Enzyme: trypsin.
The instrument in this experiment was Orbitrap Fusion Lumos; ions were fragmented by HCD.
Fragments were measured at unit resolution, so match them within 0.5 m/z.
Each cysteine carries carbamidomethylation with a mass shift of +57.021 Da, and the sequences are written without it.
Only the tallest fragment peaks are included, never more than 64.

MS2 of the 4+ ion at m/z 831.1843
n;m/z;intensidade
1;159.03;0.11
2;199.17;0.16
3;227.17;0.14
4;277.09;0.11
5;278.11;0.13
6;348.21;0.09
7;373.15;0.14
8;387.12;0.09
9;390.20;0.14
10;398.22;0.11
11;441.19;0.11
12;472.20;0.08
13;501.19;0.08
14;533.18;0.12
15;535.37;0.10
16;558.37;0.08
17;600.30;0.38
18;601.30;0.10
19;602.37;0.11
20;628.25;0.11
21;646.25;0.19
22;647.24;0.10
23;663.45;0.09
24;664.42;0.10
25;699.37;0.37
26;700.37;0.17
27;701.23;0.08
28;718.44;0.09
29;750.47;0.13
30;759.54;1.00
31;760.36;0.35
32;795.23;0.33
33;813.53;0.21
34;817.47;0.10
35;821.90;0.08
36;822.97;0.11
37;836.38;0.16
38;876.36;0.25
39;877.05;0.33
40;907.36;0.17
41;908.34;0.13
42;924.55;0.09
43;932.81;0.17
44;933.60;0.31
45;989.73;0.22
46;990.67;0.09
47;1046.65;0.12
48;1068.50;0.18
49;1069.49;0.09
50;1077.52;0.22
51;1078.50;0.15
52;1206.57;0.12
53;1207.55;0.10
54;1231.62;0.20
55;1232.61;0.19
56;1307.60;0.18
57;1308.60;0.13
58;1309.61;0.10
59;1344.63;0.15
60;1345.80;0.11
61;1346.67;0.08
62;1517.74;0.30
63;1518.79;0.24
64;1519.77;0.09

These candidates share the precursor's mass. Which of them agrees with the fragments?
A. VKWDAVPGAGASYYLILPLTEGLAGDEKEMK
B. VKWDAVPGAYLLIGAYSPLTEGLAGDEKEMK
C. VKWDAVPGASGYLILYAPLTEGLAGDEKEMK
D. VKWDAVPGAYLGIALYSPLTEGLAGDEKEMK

The answer is C, VKWDAVPGASGYLILYAPLTEGLAGDEKEMK. Matched b and y ion counts: 16 for A, 17 for B, 22 for C and 17 for D.

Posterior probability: 99%
What each peak is:
278.11 y2
535.37 y4
664.42 y5
836.38 y7
907.36 y8
1077.52 y10
1206.57 y11
1307.60 y12
1517.74 y14
759.54 y14 2+
795.23 y15 2+
876.36 y16 2+
989.73 y18 2+
600.30 b5
699.37 b6
924.55 b9
1068.50 b11
1231.62 b12
1344.63 b13
390.20 y3-NH3 or y6 2+
159.03 immonium W
601.30 b5 isotope
700.37 b6 isotope
908.34 y8 isotope
1069.49 b11 isotope
1078.50 y10 isotope
1207.55 y11 isotope
1232.61 b12 isotope
1308.60 y12 isotope
1345.80 b13 isotope
1518.79 y14 isotope